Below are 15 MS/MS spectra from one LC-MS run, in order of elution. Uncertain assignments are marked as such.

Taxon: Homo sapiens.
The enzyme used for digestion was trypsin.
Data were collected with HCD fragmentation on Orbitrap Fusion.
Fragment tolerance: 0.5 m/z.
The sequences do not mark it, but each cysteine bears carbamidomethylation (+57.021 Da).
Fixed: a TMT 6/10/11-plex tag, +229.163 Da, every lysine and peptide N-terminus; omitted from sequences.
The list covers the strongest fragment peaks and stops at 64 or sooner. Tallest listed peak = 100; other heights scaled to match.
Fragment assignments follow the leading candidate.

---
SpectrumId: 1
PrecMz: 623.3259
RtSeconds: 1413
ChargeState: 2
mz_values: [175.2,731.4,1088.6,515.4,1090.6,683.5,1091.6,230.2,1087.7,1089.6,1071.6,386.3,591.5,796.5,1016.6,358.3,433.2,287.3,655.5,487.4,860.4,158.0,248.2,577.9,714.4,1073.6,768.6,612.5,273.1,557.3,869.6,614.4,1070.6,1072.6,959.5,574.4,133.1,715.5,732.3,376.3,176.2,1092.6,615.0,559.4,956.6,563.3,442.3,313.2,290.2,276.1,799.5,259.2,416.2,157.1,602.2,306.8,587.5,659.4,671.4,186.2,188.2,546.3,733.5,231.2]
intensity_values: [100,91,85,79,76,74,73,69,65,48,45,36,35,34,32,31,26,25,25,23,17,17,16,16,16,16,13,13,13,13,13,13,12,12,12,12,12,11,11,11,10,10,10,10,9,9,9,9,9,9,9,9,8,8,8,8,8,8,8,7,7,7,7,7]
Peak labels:
157.1 → y1-H2O+
175.2 → y1+
259.2 → a1+
273.1 → y2-NH3+ or y4-H2O++
287.3 → b1+
290.2 → y2+
358.3 → a2+
386.3 → b2+
433.2 → y3-NH3+
487.4 → a3+
515.4 → b3+
546.3 → y4-NH3+
563.3 → y4+
612.5 → b4+
614.4 → precursor-H2O++
655.5 → a5+
683.5 → b5+
714.4 → y6-NH3+
731.4 → y6+
732.3 → y6+ 13C
768.6 → a6+
796.5 → b6+
860.4 → y7+
956.6 → b7+
959.5 → y8+
1071.6 → b8+
1072.6 → b8+ 13C
Ranked matches:
- GVEPALCDR, probability 99%
Explained intensity: 49%
Stretches of unproven order: none

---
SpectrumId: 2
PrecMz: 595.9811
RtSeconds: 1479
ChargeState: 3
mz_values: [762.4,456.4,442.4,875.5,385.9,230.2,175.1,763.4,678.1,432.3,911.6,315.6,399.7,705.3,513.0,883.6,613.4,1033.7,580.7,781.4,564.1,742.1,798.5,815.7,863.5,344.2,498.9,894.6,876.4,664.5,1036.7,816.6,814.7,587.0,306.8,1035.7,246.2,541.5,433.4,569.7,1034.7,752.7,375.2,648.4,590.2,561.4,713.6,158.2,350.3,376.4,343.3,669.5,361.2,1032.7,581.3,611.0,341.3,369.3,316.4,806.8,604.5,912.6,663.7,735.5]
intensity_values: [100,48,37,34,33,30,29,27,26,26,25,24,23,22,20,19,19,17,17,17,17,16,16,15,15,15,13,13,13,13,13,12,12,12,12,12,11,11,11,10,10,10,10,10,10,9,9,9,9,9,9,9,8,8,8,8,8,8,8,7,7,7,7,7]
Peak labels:
158.2 → y1-NH3+
175.1 → y1+
306.8 → b3++
344.2 → y3-NH3+ or y7-H2O++
361.2 → y3+
399.7 → b5++
432.3 → y4+
456.4 → b6++
513.0 → b7++
541.5 → b8++
561.4 → y5+
590.2 → precursor-H2O+++
604.5 → b10-H2O++
613.4 → b10++
648.4 → y6+
678.1 → b11++
705.3 → y7+
713.6 → b12++
742.1 → b13++
762.4 → y8+
763.4 → y8+ 13C
781.4 → b5-NH3+
798.5 → b5+
806.8 → b14++
875.5 → y9+
876.4 → y9+ 13C
883.6 → a6+
894.6 → b6-NH3+
911.6 → b6+
912.6 → b6+ 13C
Ranked matches:
- RPES(fo)ALLGGSEAGER, probability 80%

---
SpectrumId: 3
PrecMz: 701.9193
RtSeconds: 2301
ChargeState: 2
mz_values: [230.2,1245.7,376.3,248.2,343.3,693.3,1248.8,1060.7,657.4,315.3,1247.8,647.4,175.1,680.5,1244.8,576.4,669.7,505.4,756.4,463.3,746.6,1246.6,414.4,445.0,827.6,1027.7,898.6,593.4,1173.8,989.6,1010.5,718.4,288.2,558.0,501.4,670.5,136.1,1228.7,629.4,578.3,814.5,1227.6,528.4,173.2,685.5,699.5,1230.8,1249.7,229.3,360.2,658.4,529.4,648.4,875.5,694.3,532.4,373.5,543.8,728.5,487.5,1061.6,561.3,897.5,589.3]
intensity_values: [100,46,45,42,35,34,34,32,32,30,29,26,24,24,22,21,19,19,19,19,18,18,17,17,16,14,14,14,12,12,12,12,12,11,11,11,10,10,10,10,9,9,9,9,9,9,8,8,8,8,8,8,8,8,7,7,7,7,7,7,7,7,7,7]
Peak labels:
315.3 → a1+
343.3 → b1+
376.3 → y1+
414.4 → b2+
487.5 → y2-H2O+
505.4 → y2+
528.4 → b3+
576.4 → y3+
629.4 → y4-H2O+ or a4+
647.4 → y4+
648.4 → y4+ 13C
657.4 → b4+
658.4 → b4+ 13C
693.3 → precursor-H2O++
746.6 → y5+
756.4 → b5+
827.6 → b6+
875.5 → y6+
898.6 → b7+
989.6 → y7+
1010.5 → b8-NH3+
1027.7 → b8+
1060.7 → y8+
1061.6 → y8+ 13C
Ranked matches:
- IANEVAAEK, probability 99%
Explained intensity: 41%
Stretches of unproven order: none

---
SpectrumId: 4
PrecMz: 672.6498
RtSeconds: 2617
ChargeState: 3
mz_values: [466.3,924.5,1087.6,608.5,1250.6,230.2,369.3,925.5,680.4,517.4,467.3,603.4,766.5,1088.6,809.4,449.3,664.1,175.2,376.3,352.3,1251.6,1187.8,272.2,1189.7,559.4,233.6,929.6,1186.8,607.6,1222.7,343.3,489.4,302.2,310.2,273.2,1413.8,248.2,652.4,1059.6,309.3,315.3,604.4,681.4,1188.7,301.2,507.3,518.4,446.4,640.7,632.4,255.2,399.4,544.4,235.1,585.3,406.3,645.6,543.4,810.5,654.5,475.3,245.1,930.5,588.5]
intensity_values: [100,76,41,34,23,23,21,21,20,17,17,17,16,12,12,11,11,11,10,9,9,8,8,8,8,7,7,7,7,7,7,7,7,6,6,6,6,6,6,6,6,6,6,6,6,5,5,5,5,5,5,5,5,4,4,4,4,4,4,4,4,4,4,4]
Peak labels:
175.2 → y1+
255.2 → y2-NH3+
272.2 → y2+
302.2 → y5++
352.3 → y3-NH3+
369.3 → y3+
446.4 → b2+
449.3 → y4-NH3+
466.3 → y4+
467.3 → y4+ 13C
489.4 → a3+
517.4 → b3+
518.4 → b3+ 13C
544.4 → b7++
585.3 → y5-H2O+
603.4 → y5+
652.4 → a4+
680.4 → b4+
681.4 → b4+ 13C
766.5 → y6+
809.4 → b5+
810.5 → b5+ 13C
924.5 → b6+
925.5 → b6+ 13C
929.6 → y7+
930.5 → y7+ 13C
1087.6 → b7+
1088.6 → b7+ 13C
1250.6 → b8+
1251.6 → b8+ 13C
1413.8 → b9+
Ranked matches:
- S(fo)TAYEDYYYHPPPR, probability 60%
- ST(fo)AYEDYYYHPPPR, probability 30%
The doubt is over which residue is modified.

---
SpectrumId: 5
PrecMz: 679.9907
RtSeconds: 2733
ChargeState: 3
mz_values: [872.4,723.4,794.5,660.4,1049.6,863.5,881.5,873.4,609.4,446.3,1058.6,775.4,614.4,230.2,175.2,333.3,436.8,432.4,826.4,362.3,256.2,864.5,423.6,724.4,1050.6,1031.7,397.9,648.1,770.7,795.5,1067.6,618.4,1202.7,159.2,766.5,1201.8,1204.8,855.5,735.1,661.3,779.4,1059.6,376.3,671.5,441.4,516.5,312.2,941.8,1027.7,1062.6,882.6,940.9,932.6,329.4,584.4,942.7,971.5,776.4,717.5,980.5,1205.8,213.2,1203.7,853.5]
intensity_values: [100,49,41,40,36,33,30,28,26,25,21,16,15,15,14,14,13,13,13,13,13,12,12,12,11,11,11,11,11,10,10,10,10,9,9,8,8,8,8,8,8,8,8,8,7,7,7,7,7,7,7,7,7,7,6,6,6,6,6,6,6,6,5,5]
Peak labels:
175.2 → y1+
362.3 → b4++
397.9 → b5++
436.8 → y8++
446.3 → b2+
609.4 → b3+
660.4 → y6+
661.3 → y6+ 13C
723.4 → b4+
724.4 → b4+ 13C
766.5 → a5+
775.4 → y7+
794.5 → b5+
795.5 → b5+ 13C
853.5 → a6+
863.5 → b6-H2O+
872.4 → y8+
873.4 → y8+ 13C
881.5 → b6+
882.6 → b6+ 13C
932.6 → b16++
971.5 → y9+
980.5 → b7+
1049.6 → b8-H2O+
1050.6 → b8-H2O+ 13C
1058.6 → y10+
1059.6 → y10+ 13C
1067.6 → b8+
Ranked matches:
- TDYNASVSVPDSS(fo)GPER, probability 45%
- TDYNASVSVPDS(fo)SGPER, probability 45%
The doubt is over which residue is modified.

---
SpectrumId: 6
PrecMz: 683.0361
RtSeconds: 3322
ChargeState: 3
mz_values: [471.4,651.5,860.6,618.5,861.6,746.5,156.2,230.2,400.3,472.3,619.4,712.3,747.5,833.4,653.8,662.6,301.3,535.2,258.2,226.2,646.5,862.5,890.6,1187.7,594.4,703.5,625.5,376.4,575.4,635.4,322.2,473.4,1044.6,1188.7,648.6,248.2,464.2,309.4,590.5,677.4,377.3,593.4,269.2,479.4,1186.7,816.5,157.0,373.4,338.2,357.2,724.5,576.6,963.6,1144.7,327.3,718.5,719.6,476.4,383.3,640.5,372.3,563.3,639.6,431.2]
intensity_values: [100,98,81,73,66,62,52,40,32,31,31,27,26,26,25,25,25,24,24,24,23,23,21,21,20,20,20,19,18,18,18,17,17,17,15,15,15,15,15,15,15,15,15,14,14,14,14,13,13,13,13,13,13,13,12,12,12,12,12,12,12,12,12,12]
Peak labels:
156.2 → y1+
269.2 → y2+
301.3 → b1+
372.3 → a2+
383.3 → y3+
400.3 → b2+
471.4 → b3+
472.3 → b3+ 13C
618.5 → b4+
619.4 → b4+ 13C
625.5 → y5+
651.5 → y11++
662.6 → b10++
677.4 → precursor-H2O+++
712.3 → b11++
718.5 → a5+
724.5 → y6+
746.5 → b5+
747.5 → b5+ 13C
860.6 → b6+
861.6 → y7+
862.5 → y7+ 13C
1186.7 → b9+
1187.7 → y10+
1188.7 → y10+ 13C
Ranked matches:
- AVAFQNPQTHVIENLH, probability 99%
Explained intensity: 58%
Stretches of unproven order: P7-T9, I12-E13

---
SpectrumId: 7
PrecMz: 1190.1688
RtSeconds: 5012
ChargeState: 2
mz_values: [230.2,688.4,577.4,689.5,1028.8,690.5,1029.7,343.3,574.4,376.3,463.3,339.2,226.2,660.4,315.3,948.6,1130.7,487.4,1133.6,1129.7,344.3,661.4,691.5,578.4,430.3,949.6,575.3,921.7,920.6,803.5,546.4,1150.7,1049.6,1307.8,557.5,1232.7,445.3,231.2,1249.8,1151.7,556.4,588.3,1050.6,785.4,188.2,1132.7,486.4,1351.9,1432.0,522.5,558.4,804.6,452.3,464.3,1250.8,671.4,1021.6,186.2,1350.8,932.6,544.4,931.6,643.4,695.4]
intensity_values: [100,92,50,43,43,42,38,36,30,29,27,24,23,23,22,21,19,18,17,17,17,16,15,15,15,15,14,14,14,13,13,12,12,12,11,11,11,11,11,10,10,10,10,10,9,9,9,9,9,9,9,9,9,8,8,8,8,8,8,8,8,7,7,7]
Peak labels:
315.3 → a1+
343.3 → b1+
376.3 → y1+
430.3 → b2+
445.3 → y2-H2O+
463.3 → y2+
464.3 → y2+ 13C
487.4 → b3+
546.4 → a4+
556.4 → b4-H2O+
574.4 → b4+
575.3 → b4+ 13C
577.4 → y3+
578.4 → y3+ 13C
660.4 → a5+
671.4 → b5-NH3+
688.4 → b5+
689.5 → b5+ 13C
690.5 → y4+
691.5 → y4+ 13C
785.4 → b6+
803.5 → y5+
804.6 → y5+ 13C
920.6 → a7+
948.6 → b7+
949.6 → b7+ 13C
1021.6 → a8+
1028.8 → y7+
1049.6 → b8+
1050.6 → b8+ 13C
1129.7 → y8+
1132.7 → b9-H2O+
1133.6 → b9-NH3+
1150.7 → b9+
1151.7 → b9+ 13C
1232.7 → b10-NH3+
1249.8 → b10+
1250.8 → b10+ 13C
1350.8 → b11+
Ranked matches:
- LSGSNPYTTVTPQIINSK isolated at M+1, probability 80%
- LSGSNPYTTVTPQ(deam)IINSK, probability 5%
The extra dalton could be deamidation or an isotope peak.

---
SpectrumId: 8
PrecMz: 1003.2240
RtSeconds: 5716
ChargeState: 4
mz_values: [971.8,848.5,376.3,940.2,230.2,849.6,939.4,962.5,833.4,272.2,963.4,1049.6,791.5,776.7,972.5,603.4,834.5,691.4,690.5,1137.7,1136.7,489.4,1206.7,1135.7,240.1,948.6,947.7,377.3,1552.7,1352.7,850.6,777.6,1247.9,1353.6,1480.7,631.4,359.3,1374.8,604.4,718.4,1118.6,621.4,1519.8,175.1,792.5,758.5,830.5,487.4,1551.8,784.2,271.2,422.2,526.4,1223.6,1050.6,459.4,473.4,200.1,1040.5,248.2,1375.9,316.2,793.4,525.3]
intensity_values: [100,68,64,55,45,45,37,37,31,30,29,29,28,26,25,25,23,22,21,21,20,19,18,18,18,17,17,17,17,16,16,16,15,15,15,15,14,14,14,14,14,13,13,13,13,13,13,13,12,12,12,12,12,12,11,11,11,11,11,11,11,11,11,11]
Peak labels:
359.3 → b1+
376.3 → y1+
377.3 → y1+ 13C
473.4 → b2+
489.4 → y2+
603.4 → y3+
631.4 → b4+
690.5 → y4+
718.4 → b5+
791.5 → y5+
792.5 → y5+ 13C
830.5 → y6-H2O+
833.4 → b6+
848.5 → y6+
849.6 → y6+ 13C
947.7 → y7+
962.5 → b7+
1049.6 → b8+
1050.6 → b8+ 13C
1118.6 → b9-H2O+ or y9-NH3+
1135.7 → y9+
1136.7 → b9+
1206.7 → y10+
1223.6 → b10+
1352.7 → b11+
1353.6 → b11+ 13C
1374.8 → y12+
1375.9 → y12+ 13C
1480.7 → b12+ or y27++
1551.8 → b13+
Ranked matches:
- ENGTSDESSSEQAAFNCFAQASSPAASTVGTSNLK isolated at M+1, probability 70%
- ENGTSDESSSEQAAFN(deam)CFAQASSPAASTVGTSNLK, probability 10%

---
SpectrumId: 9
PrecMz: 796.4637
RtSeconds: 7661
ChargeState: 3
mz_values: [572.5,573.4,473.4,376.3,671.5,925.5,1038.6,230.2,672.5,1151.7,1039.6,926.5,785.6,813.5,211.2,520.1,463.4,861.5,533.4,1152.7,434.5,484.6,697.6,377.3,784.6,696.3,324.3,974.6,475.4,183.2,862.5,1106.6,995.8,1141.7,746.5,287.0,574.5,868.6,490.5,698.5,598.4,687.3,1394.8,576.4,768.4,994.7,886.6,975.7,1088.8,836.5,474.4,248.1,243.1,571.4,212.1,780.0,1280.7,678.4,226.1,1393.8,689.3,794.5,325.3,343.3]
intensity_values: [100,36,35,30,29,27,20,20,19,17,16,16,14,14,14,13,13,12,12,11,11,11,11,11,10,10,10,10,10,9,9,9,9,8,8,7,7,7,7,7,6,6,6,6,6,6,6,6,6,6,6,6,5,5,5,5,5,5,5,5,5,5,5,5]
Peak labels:
287.0 → y3++
376.3 → y1+
377.3 → y1+ 13C
463.4 → b6++
475.4 → y2+
520.1 → b7++
533.4 → b3+
572.5 → y3+
573.4 → y3+ 13C
576.4 → b8++
671.5 → y4+
678.4 → b4-H2O+
696.3 → b4+
697.6 → b10++
784.6 → y5+
925.5 → b6+
926.5 → b6+ 13C
994.7 → y7+
1038.6 → b7+
1039.6 → b7+ 13C
1151.7 → b8+
1152.7 → b8+ 13C
1393.8 → b10+
Ranked matches:
- GM(ox)VYNDLLQNPLLVPVK, probability 99%
Explained intensity: 54%
Stretches of unproven order: G1-V3, N5-D6, Q9-N10, P11-L12

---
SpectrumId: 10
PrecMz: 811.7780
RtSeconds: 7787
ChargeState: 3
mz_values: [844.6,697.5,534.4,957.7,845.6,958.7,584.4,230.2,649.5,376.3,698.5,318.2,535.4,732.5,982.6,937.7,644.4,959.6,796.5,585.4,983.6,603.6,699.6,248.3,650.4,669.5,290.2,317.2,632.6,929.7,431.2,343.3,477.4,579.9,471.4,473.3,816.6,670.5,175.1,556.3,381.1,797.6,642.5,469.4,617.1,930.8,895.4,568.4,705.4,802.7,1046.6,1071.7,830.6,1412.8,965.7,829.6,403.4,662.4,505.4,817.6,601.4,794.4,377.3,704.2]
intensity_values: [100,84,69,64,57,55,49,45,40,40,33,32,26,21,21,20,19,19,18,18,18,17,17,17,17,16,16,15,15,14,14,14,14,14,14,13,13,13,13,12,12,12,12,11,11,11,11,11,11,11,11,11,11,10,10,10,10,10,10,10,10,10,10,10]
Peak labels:
317.2 → b1+
376.3 → y1+
377.3 → y1+ 13C
471.4 → b3+
477.4 → y2+
534.4 → y3+
535.4 → y3+ 13C
556.3 → b9++
584.4 → b4+
585.4 → b4+ 13C
649.5 → y4+
650.4 → y4+ 13C
669.5 → a5+
697.5 → b5+
698.5 → b5+ 13C
796.5 → y5+
797.6 → y5+ 13C
816.6 → a6+
844.6 → b6+
845.6 → b6+ 13C
957.7 → b7+
1046.6 → y7+
Ranked matches:
- SPGIIFIPGYLSYM(ox)N(deam)GTK, probability 98%
Explained intensity: 53%
Stretches of unproven order: P2-G3, P8-G9, Y10-L11, S12-Y13

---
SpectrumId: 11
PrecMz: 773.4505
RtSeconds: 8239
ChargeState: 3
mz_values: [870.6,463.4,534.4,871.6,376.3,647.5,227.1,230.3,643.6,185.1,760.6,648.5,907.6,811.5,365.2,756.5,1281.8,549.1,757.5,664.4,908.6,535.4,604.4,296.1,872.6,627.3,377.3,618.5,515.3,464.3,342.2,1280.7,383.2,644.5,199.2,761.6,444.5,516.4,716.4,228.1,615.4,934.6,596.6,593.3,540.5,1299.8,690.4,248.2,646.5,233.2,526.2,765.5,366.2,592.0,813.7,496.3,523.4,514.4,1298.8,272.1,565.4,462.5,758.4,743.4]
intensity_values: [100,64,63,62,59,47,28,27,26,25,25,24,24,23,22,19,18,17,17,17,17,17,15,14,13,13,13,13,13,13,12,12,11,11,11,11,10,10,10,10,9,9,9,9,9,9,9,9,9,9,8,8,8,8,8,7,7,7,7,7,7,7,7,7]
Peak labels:
376.3 → y1+
377.3 → y1+ 13C
444.5 → b2+
463.4 → y2+
464.3 → y2+ 13C
515.3 → b3+
534.4 → y3+
535.4 → y3+ 13C
549.1 → b8++
615.4 → a4+
643.6 → b4+
644.5 → b4+ 13C
647.5 → y4+
648.5 → y4+ 13C
756.5 → b5+
760.6 → y5+
761.6 → y5+ 13C
870.6 → b6+
871.6 → b6+ 13C
907.6 → y6+
908.6 → y6+ 13C
1280.7 → b10-H2O+
1298.8 → b10+
Ranked matches:
- TLAQLNPESS(fo)LFIIASK, probability 55%
- TLAQLNPES(fo)SLFIIASK, probability 35%
The doubt is over which residue is modified.

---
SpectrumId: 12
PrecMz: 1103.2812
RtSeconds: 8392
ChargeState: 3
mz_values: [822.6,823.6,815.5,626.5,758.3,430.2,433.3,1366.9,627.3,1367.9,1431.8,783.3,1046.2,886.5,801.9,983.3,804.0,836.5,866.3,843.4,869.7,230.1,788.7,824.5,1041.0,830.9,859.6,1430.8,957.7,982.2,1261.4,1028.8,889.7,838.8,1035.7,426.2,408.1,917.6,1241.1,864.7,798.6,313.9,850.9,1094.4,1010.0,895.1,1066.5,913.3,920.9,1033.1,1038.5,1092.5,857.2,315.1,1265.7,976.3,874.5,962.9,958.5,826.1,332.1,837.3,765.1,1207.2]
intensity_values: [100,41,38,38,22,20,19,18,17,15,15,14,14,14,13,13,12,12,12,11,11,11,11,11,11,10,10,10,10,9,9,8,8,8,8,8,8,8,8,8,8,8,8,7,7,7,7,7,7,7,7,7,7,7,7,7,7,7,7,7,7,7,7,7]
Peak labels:
430.2 → b2+
433.3 → y2+
626.5 → b4+
627.3 → b4+ 13C
758.3 → y5+
798.6 → y6-NH3+
815.5 → y6+
822.6 → b6+
823.6 → b6+ 13C
838.8 → b15-H2O++
886.5 → y7+
957.7 → y8+
958.5 → y8+ 13C
1028.8 → y9+
1265.7 → b11+
1430.8 → y13+
Ranked matches:
- SIPVPVPDGSSLLTTALPSM(ox)AAAAGPLDGK, probability 90%
Explained intensity: 45%
Stretches of unproven order: S1-I2, P3-V4, P5-V6, P7-S11, L12-L17, P18-A21, P26-D28, G29-K30

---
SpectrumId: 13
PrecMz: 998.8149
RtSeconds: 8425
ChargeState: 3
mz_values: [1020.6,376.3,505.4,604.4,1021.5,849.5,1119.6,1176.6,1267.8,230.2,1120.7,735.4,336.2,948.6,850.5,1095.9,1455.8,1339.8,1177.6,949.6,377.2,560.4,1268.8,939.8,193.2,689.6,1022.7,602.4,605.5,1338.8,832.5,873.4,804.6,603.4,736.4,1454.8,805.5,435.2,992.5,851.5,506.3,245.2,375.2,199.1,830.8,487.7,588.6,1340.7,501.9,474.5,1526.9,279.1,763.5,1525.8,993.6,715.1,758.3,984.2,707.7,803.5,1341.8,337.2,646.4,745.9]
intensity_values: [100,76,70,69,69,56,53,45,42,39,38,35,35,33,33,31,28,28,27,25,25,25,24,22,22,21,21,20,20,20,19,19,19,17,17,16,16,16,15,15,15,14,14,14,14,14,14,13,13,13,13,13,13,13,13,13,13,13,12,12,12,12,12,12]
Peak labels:
376.3 → y1+
377.2 → y1+ 13C
474.5 → b2+
505.4 → y2+
506.3 → y2+ 13C
560.4 → b8++
602.4 → b3+
604.4 → y3+
605.5 → y3+ 13C
735.4 → y11++ or y4+
763.5 → b12++
832.5 → y5-NH3+
849.5 → y5+
850.5 → y5+ 13C
948.6 → y6+
949.6 → y6+ 13C
1020.6 → b7+
1021.5 → b7+ 13C
1095.9 → y18++ or y7+
1119.6 → b8+
1120.7 → b8+ 13C
1176.6 → b9+
1177.6 → b9+ 13C
1267.8 → y9+
1268.8 → y9+ 13C
1338.8 → y10+
1339.8 → b10+
1340.7 → b10+ 13C
1454.8 → b11+
1525.8 → b12+
1526.9 → b12+ 13C
Ranked matches:
- IMQSS(fo)SEVGYDAMAGDFVNMVEK, probability 40%
- IMQSSS(fo)EVGYDAMAGDFVNMVEK, probability 40%
- IMQS(fo)SSEVGYDAMAGDFVNMVEK, probability 10%
The doubt is over which residue is modified.

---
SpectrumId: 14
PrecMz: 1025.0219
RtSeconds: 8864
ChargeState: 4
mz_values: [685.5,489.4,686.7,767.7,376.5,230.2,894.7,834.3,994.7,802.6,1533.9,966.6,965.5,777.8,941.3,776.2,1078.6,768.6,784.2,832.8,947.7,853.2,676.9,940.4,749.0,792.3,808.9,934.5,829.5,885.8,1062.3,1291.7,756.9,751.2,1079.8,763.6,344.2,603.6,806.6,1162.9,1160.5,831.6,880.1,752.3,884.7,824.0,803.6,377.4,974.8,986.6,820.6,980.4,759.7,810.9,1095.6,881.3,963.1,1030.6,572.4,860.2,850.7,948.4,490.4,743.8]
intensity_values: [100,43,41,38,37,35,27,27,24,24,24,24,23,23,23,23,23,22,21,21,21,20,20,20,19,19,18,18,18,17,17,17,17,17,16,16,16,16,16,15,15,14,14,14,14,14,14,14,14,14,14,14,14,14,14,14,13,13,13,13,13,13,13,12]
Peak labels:
344.2 → b1+
376.5 → y1+
489.4 → y2+
490.4 → y2+ 13C
685.5 → y4+
884.7 → y14++
965.5 → b6+
966.6 → y7+
1078.6 → b7+
1079.8 → b7+ 13C
Ranked matches:
- NFFEPTLLCNVTQDM(ox)LCTHEETFGPLAPVIK isolated at M+1, probability 85%
Explained intensity: 24%
Stretches of unproven order: F2-T6, L8-C17, T18-G24, P25-A27, P28-V29

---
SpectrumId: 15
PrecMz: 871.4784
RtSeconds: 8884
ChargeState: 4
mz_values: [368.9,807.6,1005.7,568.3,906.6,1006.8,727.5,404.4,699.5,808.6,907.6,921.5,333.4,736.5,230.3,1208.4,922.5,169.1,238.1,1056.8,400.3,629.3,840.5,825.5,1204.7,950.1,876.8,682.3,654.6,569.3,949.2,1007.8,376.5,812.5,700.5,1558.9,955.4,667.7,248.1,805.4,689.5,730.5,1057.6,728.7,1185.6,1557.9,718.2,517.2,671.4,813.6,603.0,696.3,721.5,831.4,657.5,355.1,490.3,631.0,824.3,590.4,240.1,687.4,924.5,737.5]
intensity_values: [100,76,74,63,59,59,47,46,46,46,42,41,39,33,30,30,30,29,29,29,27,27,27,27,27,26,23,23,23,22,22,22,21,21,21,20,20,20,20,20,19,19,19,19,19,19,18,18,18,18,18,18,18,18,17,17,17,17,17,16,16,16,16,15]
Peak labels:
333.4 → b5++
368.9 → b6++
400.3 → b2+
404.4 → b7++
568.3 → b4+
569.3 → b4+ 13C
727.5 → y6+
728.7 → y6+ 13C
736.5 → b6+
737.5 → b6+ 13C
807.6 → b7+
808.6 → b7+ 13C
840.5 → y7+
906.6 → b8+
907.6 → b8+ 13C
1005.7 → b9+
1006.8 → b9+ 13C
1056.8 → y9+
1057.6 → y9+ 13C
1185.6 → y10-H2O+
1557.9 → y14+
1558.9 → y14+ 13C
Ranked matches:
- VAPAPAAVVPPTGPGM(ox)APVPTGVFTDIPIS(fo)NIR, probability 35%